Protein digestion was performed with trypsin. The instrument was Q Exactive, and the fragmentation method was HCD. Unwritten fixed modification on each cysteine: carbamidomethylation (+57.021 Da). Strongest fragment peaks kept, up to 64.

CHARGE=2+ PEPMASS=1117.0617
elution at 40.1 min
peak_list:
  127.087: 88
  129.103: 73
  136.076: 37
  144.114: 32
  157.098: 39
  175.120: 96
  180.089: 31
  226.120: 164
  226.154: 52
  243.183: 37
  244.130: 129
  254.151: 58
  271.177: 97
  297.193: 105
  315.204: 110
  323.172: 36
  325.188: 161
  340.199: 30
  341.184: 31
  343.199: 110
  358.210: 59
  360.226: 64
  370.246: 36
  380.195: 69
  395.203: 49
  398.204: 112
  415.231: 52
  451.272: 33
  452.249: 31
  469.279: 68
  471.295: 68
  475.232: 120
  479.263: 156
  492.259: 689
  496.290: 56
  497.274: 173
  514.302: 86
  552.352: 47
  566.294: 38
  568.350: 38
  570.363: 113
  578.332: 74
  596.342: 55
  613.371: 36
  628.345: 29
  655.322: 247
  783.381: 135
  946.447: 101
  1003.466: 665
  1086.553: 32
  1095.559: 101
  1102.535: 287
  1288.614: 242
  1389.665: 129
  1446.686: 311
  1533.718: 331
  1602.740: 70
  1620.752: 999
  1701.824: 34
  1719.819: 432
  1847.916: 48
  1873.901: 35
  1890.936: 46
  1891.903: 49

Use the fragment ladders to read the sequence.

The precursor, m/z 1117.0617 with charge state 2+, has neutral mass 2232.109 Da.

y series, read from the C-terminus, starting from water plus a proton (19.018):
y1 175.120: +156.102 = R
y3 395.203: +220.083 = a mass that would fit G + Y
y4 492.259: +97.056 = P
y5 655.322: +163.063 = Y
y6 783.381: +128.059 = Q
y7 946.447: +163.066 = Y
y8 1003.466: +57.019 = G
y9 1102.535: +99.069 = V
y10 1288.614: +186.079 = W
y11 1389.665: +101.051 = T
y12 1446.686: +57.021 = G
y13 1533.718: +87.032 = S
y14 1620.752: +87.034 = S
y15 1719.819: +99.067 = V
y16 1890.936: +171.117 = K(+43.01)
From the last y ion to the whole peptide (MH+): 342.18 = a mass that would fit R + W

b series | from N-terminus | start H+ (1.007):
b? 157.098: +156.091 = a mass that would fit R, or G + V
b? 244.130: +87.032 = S
b? 343.199: +99.069 = V
b? 514.302: +171.103 = K(+43.01)
b? 613.371: +99.069 = V

The steps fix [gap 156.091]SVK[+43.0058]VSSGTWVGYQYP[gap 220.083]R, where a mass stands for residues that they leave open.

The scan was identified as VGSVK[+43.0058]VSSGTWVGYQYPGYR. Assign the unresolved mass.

156.091: VG, 156.090 by calculation
220.083: GY, 220.085 by calculation
Peptide mass: 2232.096 Da (calculated).

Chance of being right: 90%
Fragment assignments:
- 1620.752: y14
- 492.259: y4
- 1003.466: y8
- 1719.819: y15
- 1533.718: y13
- 1446.686: y12
- 1102.535: y9
- 655.322: y5
- 1288.614: y10
- 497.274: b5-NH3
- 226.120: b3-H2O
- 325.188: b4-H2O
- 783.381: y6
- 244.130: b3
- 1389.665: y11
- 475.232: y4-NH3
- 315.204: a4
- 343.199: b4
- 946.447: y7
- 271.177: internal VK[+43.0058]
- 175.120: y1
- 514.302: b5
- 129.103: a2
- 1602.740: y14-H2O
- 358.210: internal SVK[+43.0058]
- 496.290: b5-H2O
- 596.342: b6-NH3
- 415.231: internal GSVK[+43.0058]
- 395.203: y3
- 1890.936: y16
- 157.098: b2
- 566.294: b11++
- 243.183: internal VK[+43.0058]-CO
- 136.076: imm(Y)
- 370.246: internal VK[+43.0058]V
- 613.371: b6
- 1873.901: y16-NH3
- 1701.824: y15-H2O
- 340.199: internal SVK[+43.0058]-H2O